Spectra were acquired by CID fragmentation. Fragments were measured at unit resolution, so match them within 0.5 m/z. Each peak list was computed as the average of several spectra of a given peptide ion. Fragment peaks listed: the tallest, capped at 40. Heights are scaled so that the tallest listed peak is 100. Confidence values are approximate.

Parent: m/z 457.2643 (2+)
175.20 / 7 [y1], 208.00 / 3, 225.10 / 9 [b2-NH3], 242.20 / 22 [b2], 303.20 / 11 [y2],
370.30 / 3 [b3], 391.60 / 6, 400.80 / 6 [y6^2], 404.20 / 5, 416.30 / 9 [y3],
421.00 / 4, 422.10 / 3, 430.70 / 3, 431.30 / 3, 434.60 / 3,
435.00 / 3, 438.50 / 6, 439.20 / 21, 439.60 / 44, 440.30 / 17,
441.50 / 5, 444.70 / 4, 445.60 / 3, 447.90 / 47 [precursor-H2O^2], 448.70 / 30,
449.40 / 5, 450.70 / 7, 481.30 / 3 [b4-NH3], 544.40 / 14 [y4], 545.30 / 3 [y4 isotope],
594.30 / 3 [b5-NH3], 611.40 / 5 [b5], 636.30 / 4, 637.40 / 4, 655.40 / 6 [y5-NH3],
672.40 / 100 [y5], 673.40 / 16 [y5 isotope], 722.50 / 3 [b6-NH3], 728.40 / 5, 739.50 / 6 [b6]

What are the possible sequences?
1) LQQQLQR [99%]

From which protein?
Deadenylation-dependent mRNA-decapping factor pdc2 (pdc2, O42958), residues 388 to 394.

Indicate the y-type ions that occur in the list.
y1, y2, y3, y4, y5 and y6.